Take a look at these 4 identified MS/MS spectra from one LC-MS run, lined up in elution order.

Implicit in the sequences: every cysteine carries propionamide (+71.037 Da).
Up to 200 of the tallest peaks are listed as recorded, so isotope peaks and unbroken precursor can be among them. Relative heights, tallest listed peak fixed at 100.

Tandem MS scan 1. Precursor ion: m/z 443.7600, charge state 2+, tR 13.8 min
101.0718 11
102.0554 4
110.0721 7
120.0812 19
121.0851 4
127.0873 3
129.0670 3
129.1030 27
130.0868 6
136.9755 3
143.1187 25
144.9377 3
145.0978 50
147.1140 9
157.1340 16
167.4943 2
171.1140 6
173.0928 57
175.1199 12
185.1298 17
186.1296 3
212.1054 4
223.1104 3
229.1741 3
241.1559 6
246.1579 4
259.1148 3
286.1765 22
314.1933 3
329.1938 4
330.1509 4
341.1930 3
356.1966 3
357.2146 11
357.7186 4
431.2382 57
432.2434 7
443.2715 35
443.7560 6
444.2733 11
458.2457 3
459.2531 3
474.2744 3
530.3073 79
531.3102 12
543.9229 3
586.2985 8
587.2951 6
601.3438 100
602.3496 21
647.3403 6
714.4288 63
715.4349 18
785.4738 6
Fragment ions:
175.1199 → y1 +R
246.1579 → y2 +A
431.2382 → y4 +GQ
530.3073 → y5 +V
601.3438 → y6 +A
714.4288 → y7 +L
785.4738 → y8 +A
173.0928 → b2 +TA
286.1765 → b3 +L
357.2146 → b4 +A
145.0978 → a2
143.1187 → internal-AV-CO
157.1340 → internal-AL-CO
171.1140 → internal-AV
185.1298 → internal-AL
356.1966 → internal-AVGQ
101.0718 → Imm-Q
432.2434 → y4 isotope
531.3102 → y5 isotope
602.3496 → y6 isotope
715.4349 → y7 isotope
Candidate: TALAVGQAR, probability 99%

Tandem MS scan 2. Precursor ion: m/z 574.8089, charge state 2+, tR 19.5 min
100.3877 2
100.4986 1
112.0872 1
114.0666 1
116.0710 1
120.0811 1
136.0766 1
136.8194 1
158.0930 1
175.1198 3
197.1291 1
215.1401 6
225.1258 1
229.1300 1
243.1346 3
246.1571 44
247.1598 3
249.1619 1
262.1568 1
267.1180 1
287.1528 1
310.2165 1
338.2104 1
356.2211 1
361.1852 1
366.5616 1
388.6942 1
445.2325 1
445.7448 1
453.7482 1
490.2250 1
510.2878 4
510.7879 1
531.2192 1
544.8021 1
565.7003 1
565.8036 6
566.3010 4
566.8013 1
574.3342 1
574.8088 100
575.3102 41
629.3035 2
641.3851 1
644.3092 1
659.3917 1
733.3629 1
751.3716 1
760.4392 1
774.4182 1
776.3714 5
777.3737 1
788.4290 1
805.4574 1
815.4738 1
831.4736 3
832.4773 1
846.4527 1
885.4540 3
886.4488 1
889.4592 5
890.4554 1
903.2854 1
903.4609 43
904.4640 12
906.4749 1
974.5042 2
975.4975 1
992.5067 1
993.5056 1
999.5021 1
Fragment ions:
175.1198 → y1 +R
246.1571 → y2 +A
361.1852 → y3 +D
490.2250 → y4 +E
906.4749 → y7 +IFR
453.7482 → y7 2+
510.2878 → y8 2+ +I
243.1346 → b2 +EI
356.2211 → b3 +I
659.3917 → b5 +FR
788.4290 → b6 +E
903.4609 → b7 +D
974.5042 → b8 +A
158.0930 → y1-NH3
229.1300 → y2-NH3
629.3035 → y5-NH3
776.3714 → y6-NH3
388.6942 → y6-NH3 2+
889.4592 → y7-NH3
445.2325 → y7-NH3 2+
225.1258 → b2-H2O
338.2104 → b3-H2O
641.3851 → b5-H2O
885.4540 → b7-H2O
215.1401 → a2
760.4392 → a6
565.8036 → precursor-H2O 2+
574.8088 → precursor 2+
112.0872 → Imm-R-NH3
120.0811 → Imm-F
247.1598 → y2 isotope
510.7879 → y8 2+ isotope
566.3010 → precursor-H2O 2+ isotope
566.8013 → precursor-H2O 2+ 2nd isotope
575.3102 → precursor 2+ isotope
777.3737 → y6-NH3 isotope
890.4554 → y7-NH3 isotope
904.4640 → b7 isotope
Candidate: EIIFREDAR, probability 99%

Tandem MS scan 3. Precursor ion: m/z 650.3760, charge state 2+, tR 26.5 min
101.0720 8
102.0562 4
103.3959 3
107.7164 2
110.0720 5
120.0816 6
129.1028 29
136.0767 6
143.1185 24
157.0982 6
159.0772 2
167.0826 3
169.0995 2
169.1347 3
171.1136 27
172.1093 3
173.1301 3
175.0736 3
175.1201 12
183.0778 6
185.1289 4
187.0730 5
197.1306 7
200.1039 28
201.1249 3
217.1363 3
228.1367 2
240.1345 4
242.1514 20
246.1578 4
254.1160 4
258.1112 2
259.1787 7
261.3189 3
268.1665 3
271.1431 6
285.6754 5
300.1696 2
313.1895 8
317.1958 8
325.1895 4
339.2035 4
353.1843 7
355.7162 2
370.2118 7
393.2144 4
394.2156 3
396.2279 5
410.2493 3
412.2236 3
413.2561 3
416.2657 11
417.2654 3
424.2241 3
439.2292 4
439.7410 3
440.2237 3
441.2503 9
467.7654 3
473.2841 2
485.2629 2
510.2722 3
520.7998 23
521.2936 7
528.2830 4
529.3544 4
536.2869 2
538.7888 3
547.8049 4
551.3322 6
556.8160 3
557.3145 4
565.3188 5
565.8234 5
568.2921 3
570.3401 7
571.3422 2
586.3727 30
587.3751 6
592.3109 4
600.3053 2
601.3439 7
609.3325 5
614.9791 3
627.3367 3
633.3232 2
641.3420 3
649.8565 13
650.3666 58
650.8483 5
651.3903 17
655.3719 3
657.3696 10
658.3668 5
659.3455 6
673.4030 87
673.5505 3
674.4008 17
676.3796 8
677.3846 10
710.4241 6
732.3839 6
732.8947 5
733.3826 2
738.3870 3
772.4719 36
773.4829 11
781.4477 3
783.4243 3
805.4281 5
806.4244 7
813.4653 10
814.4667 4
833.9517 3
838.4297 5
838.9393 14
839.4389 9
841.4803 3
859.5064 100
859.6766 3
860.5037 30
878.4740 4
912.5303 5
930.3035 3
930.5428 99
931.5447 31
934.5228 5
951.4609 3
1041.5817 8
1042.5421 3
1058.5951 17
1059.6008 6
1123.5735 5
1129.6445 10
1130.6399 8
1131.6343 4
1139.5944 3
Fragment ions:
175.1201 → y1 +R
246.1578 → y2 +A
317.1958 → y3 +A
416.2657 → y4 +V
529.3544 → y5 +I
586.3727 → y6 +G
673.4030 → y7 +S
772.4719 → y8 +V
859.5064 → y9 +S
930.5428 → y10 +A
1058.5951 → y11 +Q
1129.6445 → y12 +A
565.3188 → y12 2+
171.1136 → b2 +GL
242.1514 → b3 +A
370.2118 → b4 +Q
441.2503 → b5 +A
528.2830 → b6 +S
300.1696 → y3-NH3
912.5303 → y10-H2O
1041.5817 → y11-NH3
520.7998 → y11-H2O 2+
521.2936 → y11-NH3 2+
556.8160 → y12-NH3 2+
353.1843 → b4-NH3
424.2241 → b5-NH3
510.2722 → b6-H2O
609.3325 → b7-H2O
143.1185 → a2
413.2561 → a5
159.0772 → internal-AS
172.1093 → internal-AQ-CO
185.1289 → internal-LA
200.1039 → internal-AQ
271.1431 → internal-AQA
313.1895 → internal-LAQ
101.0720 → Imm-Q
417.2654 → y4 isotope
557.3145 → y12-NH3 2+ isotope
565.8234 → y12 2+ isotope
587.3751 → y6 isotope
674.4008 → y7 isotope
860.5037 → y9 isotope
931.5447 → y10 isotope
1059.6008 → y11 isotope
1130.6399 → y12 isotope
1131.6343 → y12 2nd isotope
Candidate: GLAQASVSGIVAAR, probability 99%

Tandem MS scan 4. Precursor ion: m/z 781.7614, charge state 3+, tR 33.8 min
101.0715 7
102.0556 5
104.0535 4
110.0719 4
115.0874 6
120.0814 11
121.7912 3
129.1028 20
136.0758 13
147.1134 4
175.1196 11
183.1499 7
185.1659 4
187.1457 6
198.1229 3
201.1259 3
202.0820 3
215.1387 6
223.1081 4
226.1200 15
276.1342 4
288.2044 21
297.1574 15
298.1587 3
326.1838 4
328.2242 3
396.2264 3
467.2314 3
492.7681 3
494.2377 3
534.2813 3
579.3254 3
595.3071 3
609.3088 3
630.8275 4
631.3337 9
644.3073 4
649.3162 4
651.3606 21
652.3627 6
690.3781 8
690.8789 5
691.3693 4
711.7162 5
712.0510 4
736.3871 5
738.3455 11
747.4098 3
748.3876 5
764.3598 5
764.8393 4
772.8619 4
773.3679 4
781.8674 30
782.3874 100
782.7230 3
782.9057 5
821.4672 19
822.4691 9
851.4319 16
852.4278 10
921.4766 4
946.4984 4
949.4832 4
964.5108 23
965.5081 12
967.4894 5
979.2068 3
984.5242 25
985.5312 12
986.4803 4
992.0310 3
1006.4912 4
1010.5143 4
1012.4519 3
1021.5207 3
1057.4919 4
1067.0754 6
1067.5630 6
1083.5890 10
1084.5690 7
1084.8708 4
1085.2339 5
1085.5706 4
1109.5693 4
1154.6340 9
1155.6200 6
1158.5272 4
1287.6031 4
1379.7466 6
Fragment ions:
175.1196 → y1 +R
651.3606 → y5
326.1838 → y5 2+
821.4672 → y7 +GL
984.5242 → y8 +Y
492.7681 → y8 2+
1083.5890 → y9 +V
1154.6340 → y10 +A
1379.7466 → y12 +PQ
690.3781 → y12 2+
467.2314 → b4
609.3088 → b6 +AA
738.3455 → b7 +E
851.4319 → b8 +L
964.5108 → b9 +L
630.8275 → b12 2+ +PQA
747.4098 → y6-NH3
946.4984 → b9-H2O
201.1259 → a2
198.1229 → internal-PQ-CO
226.1200 → internal-PQ
297.1574 → internal-PQA
396.2264 → internal-PQAV
101.0715 → Imm-Q
102.0556 → Imm-E
110.0719 → Imm-H
136.0758 → Imm-Y
298.1587 → internal-PQA isotope
652.3627 → y5 isotope
690.8789 → y12 2+ isotope
822.4691 → y7 isotope
852.4278 → b8 isotope
965.5081 → b9 isotope
985.5312 → y8 isotope
Candidate: VEHTAAELLPQAVYGLPEIHR, probability 99%

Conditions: The sample derives from Desulfofundulus sp. TPOSR. Digested with trypsin. Mass spectrometer Orbitrap Exploris 480, fragmentation HCD.